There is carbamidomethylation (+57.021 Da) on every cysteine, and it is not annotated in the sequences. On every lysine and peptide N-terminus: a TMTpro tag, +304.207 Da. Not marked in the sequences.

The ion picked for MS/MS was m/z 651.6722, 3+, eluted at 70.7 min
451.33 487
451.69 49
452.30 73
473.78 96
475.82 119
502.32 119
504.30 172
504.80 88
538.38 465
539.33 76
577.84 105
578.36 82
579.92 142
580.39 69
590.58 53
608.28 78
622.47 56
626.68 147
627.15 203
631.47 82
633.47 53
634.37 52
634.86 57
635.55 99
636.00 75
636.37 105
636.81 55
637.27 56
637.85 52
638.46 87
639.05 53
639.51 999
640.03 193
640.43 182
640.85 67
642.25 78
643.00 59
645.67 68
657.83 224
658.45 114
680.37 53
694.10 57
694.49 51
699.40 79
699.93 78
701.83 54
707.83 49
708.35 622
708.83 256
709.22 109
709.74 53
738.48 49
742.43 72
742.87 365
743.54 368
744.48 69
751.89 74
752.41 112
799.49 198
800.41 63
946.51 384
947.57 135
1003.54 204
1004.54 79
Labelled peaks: 451.33 -> y1 | 473.78 -> b6^2+ | 475.82 -> y6^2+ | 502.32 -> b7^2+ | 504.30 -> y7^2+ | 538.38 -> y2 | 539.33 -> y2 13C | 577.84 -> y8^2+ | 622.47 -> y3-NH3 | 636.37 -> b4 | 639.51 -> y3 | 657.83 -> b10^2+ | 708.35 -> b11^2+ | 738.48 -> y4 | 742.87 -> b12-H2O^2+ | 751.89 -> b12^2+ | 799.49 -> b5 | 800.41 -> b5 13C | 946.51 -> b6 | 947.57 -> b6 13C | 1003.54 -> b7 | 1004.54 -> b7 13C
Call: GGGCYFGPDVTSK
Chance of being right: 0.99
Modifications: only the fixed ones | Molecular formula: C74[13C]14H135N17[15N]4O26S | Calculated monoisotopic mass: 1951.9959 Da | Mass error: -0.6 ppm | Share of listed intensity explained: 57% | Bonds covered: 8 of 12 | From protein: Serine/threonine-protein phosphatase with EF-hands (PPEF1, F7C4V6) | Position in protein: 377-389 | Residues whose order the peaks leave open: G1-C4, P8-D9

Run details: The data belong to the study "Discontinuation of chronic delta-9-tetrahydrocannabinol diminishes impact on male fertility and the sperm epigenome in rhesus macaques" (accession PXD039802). The sample material stems from Macaca mulatta. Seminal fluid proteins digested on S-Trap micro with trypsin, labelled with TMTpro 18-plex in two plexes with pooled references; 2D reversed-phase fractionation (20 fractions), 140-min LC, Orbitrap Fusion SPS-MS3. The sample: run type: fraction series; material: seminal fluid; mixed conditions: pre-THC, moderate THC, heavy THC and post-discontinuation samples plus pooled reference. Proteins were cut into peptides with trypsin. Data were collected on Orbitrap Fusion. Fragment masses are of low resolution, good to about 0.5 m/z.